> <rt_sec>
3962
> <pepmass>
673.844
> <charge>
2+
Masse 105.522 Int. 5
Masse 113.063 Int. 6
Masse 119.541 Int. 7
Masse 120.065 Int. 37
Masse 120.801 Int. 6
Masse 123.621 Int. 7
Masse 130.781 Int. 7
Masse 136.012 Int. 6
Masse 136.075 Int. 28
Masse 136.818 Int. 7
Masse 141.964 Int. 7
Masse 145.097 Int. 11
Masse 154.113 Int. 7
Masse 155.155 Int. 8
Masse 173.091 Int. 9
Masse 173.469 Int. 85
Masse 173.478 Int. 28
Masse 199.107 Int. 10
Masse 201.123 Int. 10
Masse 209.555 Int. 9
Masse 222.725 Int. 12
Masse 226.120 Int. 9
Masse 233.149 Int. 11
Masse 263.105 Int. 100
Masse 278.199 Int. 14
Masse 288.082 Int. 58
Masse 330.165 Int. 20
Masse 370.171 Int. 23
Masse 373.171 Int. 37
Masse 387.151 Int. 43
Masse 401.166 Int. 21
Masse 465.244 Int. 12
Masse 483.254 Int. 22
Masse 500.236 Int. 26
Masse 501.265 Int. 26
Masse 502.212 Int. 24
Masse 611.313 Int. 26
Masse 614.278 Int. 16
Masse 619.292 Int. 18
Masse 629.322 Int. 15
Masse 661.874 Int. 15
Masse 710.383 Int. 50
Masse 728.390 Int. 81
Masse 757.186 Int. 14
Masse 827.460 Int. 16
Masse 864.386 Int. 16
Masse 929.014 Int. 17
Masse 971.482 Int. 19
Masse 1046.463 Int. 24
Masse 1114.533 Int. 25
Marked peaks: 120.065 y1, 145.097 a2, 173.091 b2, 233.149 y2, 288.082 internal GDD, 330.165 y3-H2O, 370.171 b5-H2O, 387.151 internal VGDD, 401.166 internal GDDL, 483.254 b6-H2O, 501.265 b6, 502.212 y5-H2O, 611.313 b7-H2O, 619.292 y6, 629.322 b7, 710.383 b8-H2O, 728.390 b8, 827.460 b9, 1114.533 b12
Plausible peptides:
1) TASAGIQVVGDDLT [0.99]
Elemental formula: C56H95N15O23; Bonds covered: 7 of 13; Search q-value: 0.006; Protein match: Alpha-enolase (ENO1, P06733); Order taken from the database: T1-A2, S3-I6, G10-D12

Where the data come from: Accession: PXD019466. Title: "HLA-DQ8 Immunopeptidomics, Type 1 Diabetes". organism=Homo sapiens. Recorded for this sample: material: B lymphoblastoid cells (EBV-transformed), HLA-DQ8 immunopurified peptides; extract: anti-HLA-DQ immunoaffinity, acid elution. No protease was added before measurement. Spectra from Orbitrap Fusion.